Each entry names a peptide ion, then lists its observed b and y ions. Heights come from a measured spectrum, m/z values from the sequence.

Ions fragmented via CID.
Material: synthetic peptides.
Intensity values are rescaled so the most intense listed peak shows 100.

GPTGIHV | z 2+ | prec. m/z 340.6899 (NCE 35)
(118.086, 2) = y1+
(155.081, 30) = b2+
(255.145, 100) = y2+
(256.129, 18) = b3+
(263.653, 11) = y5++
(282.150, 8) = b6++
(312.179, 12) = y6++
(313.151, 5) = b4+
(368.229, 6) = y3+
(425.251, 38) = y4+
(426.235, 11) = b5+
(526.298, 57) = y5+
(563.294, 6) = b6+

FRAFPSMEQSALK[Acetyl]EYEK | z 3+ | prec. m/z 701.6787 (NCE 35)
(276.155, 6) = y2+
(304.177, 1) = b2+
(369.687, 2) = y5++
(419.207, 2) = b7++
(426.229, 9) = y6++
(439.219, 18) = y3+
(461.748, 6) = y7++
(483.729, 14) = b8++
(505.264, 7) = y8++
(522.282, 10) = b4+
(547.758, 14) = b9++
(568.261, 36) = y4+
(569.293, 19) = y9++
(591.274, 31) = b10++
(619.335, 4) = b5+
(626.793, 32) = b11++
(633.814, 3) = y10++
(683.335, 100) = b12++
(706.367, 2) = b6+
(738.367, 65) = y5+
(768.387, 55) = b13++
(791.377, 9) = y13++
(832.909, 37) = b14++
(837.408, 11) = b7+
(851.451, 54) = y6+
(864.911, 1) = y14++
(900.430, 4) = y15++
(914.440, 35) = b15++
(922.488, 29) = y7+
(966.450, 11) = b8+
(978.962, 86) = b16++
(1009.520, 20) = y8+
(1094.509, 4) = b9+
(1137.579, 4) = y9+
(1181.541, 2) = b10+
(1252.578, 3) = b11+
(1266.621, 1) = y10+
(1365.662, 1) = b12+

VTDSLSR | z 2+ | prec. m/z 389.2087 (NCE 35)
(175.119, 2) = y1+
(201.123, 42) = b2+
(262.151, 9) = y2+
(289.151, 2) = y5++
(316.150, 6) = b3+
(339.674, 3) = y6++
(375.235, 10) = y3+
(403.182, 2) = b4+
(462.267, 17) = y4+
(516.266, 4) = b5+
(577.294, 100) = y5+
(678.342, 19) = y6+

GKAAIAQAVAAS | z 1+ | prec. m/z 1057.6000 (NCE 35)
(441.282, 3) = b5+
(512.319, 8) = b6+
(640.378, 6) = b7+
(711.415, 13) = b8+
(810.483, 42) = b9+
(881.520, 46) = b10+
(952.557, 100) = b11+

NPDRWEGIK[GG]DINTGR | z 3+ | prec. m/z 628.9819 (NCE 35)
(232.140, 4) = y2+
(327.130, 2) = b3+
(333.188, 12) = y3+
(399.680, 4) = b6++
(428.191, 6) = b7++
(447.231, 54) = y4+
(459.244, 81) = y7++
(483.231, 8) = b4+
(484.733, 12) = b8++
(515.786, 19) = y8++
(544.296, 31) = y9++
(560.315, 42) = y5+
(605.802, 29) = b9++
(608.818, 10) = y10++
(663.315, 19) = b10++
(669.310, 8) = b5+
(675.342, 100) = y6+
(701.857, 10) = y11++
(719.857, 13) = b11++
(776.879, 8) = b12++
(779.908, 27) = y12++
(798.353, 33) = b6+
(827.403, 4) = b13++
(837.421, 17) = y13++
(855.374, 19) = b7+
(885.948, 6) = y14++
(917.480, 27) = y7+
(968.458, 44) = b8+
(1030.564, 2) = y8+
(1087.585, 4) = y9+

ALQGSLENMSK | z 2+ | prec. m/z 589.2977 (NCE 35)
(185.128, 6) = b2+
(234.145, 6) = y2+
(313.187, 12) = b3+
(365.185, 4) = y3+
(370.208, 5) = b4+
(457.241, 5) = b5+
(479.228, 21) = y4+
(497.237, 100) = y9++
(553.779, 8) = y10++
(570.325, 9) = b6+
(608.271, 24) = y5+
(699.367, 8) = b7+
(721.355, 17) = y6+
(808.387, 17) = y7+
(813.410, 3) = b8+
(865.408, 93) = y8+
(944.451, 9) = b9+
(993.467, 22) = y9+
(1031.483, 5) = b10+

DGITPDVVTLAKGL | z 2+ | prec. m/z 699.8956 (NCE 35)
(286.140, 16) = b3+
(317.218, 16) = y3+
(351.231, 2) = y7++
(387.187, 35) = b4+
(388.255, 24) = y4+
(400.766, 1) = y8++
(458.279, 2) = y9++
(484.240, 2) = b5+
(501.340, 9) = y5+
(506.806, 15) = y10++
(557.329, 59) = y11++
(599.267, 6) = b6+
(602.387, 30) = y6+
(605.838, 12) = b12++
(613.871, 12) = y12++
(634.348, 16) = b13++
(642.382, 10) = y13++
(797.404, 24) = b8+
(800.524, 4) = y8+
(898.452, 7) = b9+
(915.551, 2) = y9+
(1011.536, 12) = b10+
(1012.604, 100) = y10+
(1082.573, 27) = b11+
(1113.651, 53) = y11+
(1210.668, 6) = b12+

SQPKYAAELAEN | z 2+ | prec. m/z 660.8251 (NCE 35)
(216.098, 12) = b2+
(262.103, 8) = y2+
(333.140, 10) = y3+
(441.246, 3) = b4+
(446.225, 14) = y4+
(494.759, 14) = b9++
(504.753, 2) = y9++
(530.277, 38) = b10++
(553.280, 59) = y10++
(575.267, 11) = y5+
(594.798, 100) = b11++
(604.309, 17) = b5+
(617.309, 10) = y11++
(646.304, 13) = y6+
(675.346, 8) = b6+
(717.341, 4) = y7+
(746.383, 15) = b7+
(875.426, 22) = b8+
(880.405, 5) = y8+
(988.510, 31) = b9+
(1059.547, 40) = b10+
(1105.552, 61) = y10+
(1188.589, 12) = b11+

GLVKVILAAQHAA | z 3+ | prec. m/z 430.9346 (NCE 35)
(171.113, 9) = b2+
(213.608, 4) = y4++
(249.127, 30) = y5++
(270.181, 5) = b3+
(284.646, 81) = y6++
(298.151, 19) = y3+
(305.718, 4) = b6++
(341.188, 33) = y7++
(362.260, 58) = b7++
(397.730, 84) = y8++
(398.276, 44) = b4+
(426.210, 9) = y4+
(497.247, 91) = y5+
(511.311, 7) = y10++
(560.846, 51) = y11++
(565.856, 11) = b11++
(568.284, 100) = y6+
(601.374, 28) = b12++
(610.429, 49) = b6+
(617.388, 4) = y12++
(681.368, 14) = y7+
(723.513, 51) = b7+
(794.452, 18) = y8+

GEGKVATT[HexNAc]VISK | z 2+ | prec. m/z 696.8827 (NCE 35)
(234.145, 13) = y2+
(244.093, 2) = b3+
(347.229, 9) = y3+
(372.188, 15) = b4+
(426.240, 1) = y6++
(446.297, 9) = y4+
(471.256, 34) = b5+
(474.238, 4) = b8++
(511.292, 4) = y8++
(523.772, 1) = b9++
(542.293, 22) = b6+
(575.340, 32) = y9++
(580.314, 4) = b10++
(603.851, 100) = y10++
(623.830, 19) = b11++
(643.341, 11) = b7+
(668.372, 6) = y11++
(750.424, 7) = y5+
(851.472, 17) = y6+
(922.509, 50) = y7+
(1021.578, 52) = y8+
(1149.672, 1) = y9+
(1159.620, 11) = b10+
(1206.694, 2) = y10+
(1246.652, 2) = b11+

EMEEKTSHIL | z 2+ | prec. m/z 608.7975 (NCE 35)
(245.186, 9) = y2+
(261.090, 6) = b2+
(349.713, 6) = y6++
(374.663, 6) = b6++
(382.245, 9) = y3+
(390.133, 3) = b3+
(414.235, 6) = y7++
(469.277, 20) = y4+
(478.756, 9) = y8++
(486.708, 31) = b8++
(519.176, 6) = b4+
(543.250, 100) = b9++
(544.276, 66) = y9++
(570.325, 20) = y5+
(698.420, 11) = y6+
(827.462, 11) = y7+
(956.505, 20) = y8+
(972.409, 9) = b8+

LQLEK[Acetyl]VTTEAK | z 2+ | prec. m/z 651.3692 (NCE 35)
(218.150, 4) = y2+
(242.150, 25) = b2+
(347.193, 4) = y3+
(355.234, 7) = b3+
(448.240, 14) = y4+
(474.256, 1) = y8++
(484.277, 8) = b4+
(530.798, 15) = y9++
(549.288, 26) = y5+
(578.316, 4) = b10++
(594.827, 4) = y10++
(753.451, 13) = b6+
(818.462, 23) = y7+
(854.498, 6) = b7+
(947.504, 34) = y8+
(955.546, 3) = b8+
(1060.589, 100) = y9+
(1084.589, 6) = b9+
(1155.626, 9) = b10+

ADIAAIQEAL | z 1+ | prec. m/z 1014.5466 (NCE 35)
(371.193, 2) = b4+
(442.230, 7) = b5+
(460.240, 3) = y4+
(555.314, 14) = b6+
(573.324, 3) = y5+
(644.361, 3) = y6+
(683.372, 9) = b7+
(715.398, 2) = y7+
(812.415, 47) = b8+
(828.483, 1) = y8+
(883.452, 100) = b9+